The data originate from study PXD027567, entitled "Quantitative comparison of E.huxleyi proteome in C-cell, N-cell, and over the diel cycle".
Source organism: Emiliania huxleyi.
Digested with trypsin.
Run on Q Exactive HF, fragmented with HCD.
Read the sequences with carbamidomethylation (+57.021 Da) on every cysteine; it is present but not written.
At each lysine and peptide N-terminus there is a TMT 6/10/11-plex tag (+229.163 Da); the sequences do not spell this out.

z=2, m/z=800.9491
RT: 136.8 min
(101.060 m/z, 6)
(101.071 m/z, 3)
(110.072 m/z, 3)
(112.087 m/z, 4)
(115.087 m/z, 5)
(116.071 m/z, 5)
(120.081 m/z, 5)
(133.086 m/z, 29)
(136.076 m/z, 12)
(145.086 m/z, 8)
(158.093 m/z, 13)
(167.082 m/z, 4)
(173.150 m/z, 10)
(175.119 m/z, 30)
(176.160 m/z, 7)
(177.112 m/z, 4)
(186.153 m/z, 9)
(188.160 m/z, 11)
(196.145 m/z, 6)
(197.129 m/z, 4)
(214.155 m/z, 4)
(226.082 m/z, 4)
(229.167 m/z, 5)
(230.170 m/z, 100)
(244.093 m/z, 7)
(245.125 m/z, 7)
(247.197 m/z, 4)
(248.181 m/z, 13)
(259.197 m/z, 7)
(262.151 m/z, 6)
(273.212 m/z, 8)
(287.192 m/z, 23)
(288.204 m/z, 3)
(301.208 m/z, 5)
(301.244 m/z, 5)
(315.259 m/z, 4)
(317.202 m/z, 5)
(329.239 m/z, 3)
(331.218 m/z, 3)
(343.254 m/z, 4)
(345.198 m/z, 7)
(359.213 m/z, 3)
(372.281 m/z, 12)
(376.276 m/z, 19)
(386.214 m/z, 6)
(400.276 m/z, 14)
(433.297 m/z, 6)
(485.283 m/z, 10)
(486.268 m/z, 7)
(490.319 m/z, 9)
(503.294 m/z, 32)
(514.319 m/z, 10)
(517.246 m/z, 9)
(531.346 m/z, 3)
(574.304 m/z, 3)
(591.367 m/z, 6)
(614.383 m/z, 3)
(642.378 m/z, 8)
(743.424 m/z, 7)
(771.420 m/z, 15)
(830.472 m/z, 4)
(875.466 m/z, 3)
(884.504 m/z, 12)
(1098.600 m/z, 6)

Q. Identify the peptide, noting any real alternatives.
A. GLNQEIVDQISR, 0.99

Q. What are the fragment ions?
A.
101.071  imm. Q
112.087  imm. R-17
158.093  y1-17
175.119  y1
230.170  tag ion
245.125  y2-17
259.197  a1
262.151  y2
287.192  b1
372.281  a2
400.276  b2
485.283  y4-18
486.268  y4-17
503.294  y4
514.319  b3
614.383  a4
642.378  b4
743.424  a5
771.420  b5
830.472  y7
884.504  b6
1098.600  b8

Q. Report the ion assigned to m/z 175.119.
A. The peak at m/z 175.119 is y1: the last residue (R), charge 1+.

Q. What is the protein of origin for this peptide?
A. ABC transporter (ycf24, Q4G3E3), residues 36 to 47 (not unique: other genes encoding it, 1).

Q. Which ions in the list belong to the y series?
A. y1, y2, y4 and y7.

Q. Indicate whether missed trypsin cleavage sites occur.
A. Missed sites: 0.